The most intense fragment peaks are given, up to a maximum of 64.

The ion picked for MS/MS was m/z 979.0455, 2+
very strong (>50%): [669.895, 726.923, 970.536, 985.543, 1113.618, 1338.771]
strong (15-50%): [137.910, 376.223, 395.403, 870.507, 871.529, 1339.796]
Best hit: VYLENPKKDQNQVILR 90%
Modifications: none; Molecular formula: C87H145N25O26; Calculated mass: 1956.0793 Da; Cleavages seen: 6 of 15; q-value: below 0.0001; Protein match: Lipoprotein (BATR1942_21055, A0ABM5M4P2); Residues: 74-89; Taxon: Bacillus atrophaeus; Precursor neutral mass: 1956.076 Da
Peak assignments: b3 (376.223); y11++ (669.895); y12++ (726.923); y7 (870.507); parent-NH3++ (970.536); y8 (985.543); y9 (1113.618); y11 (1338.771)

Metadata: Organism of origin: Bacillus atrophaeus ATCC 9372. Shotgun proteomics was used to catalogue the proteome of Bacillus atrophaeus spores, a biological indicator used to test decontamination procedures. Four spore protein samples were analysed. Recorded for this sample: strain: ATCC 9372; material: spores; extract: SDS-PAGE single band, trypsin digest. Peptides were produced with trypsin as the protease. The instrument used was Q Exactive HF.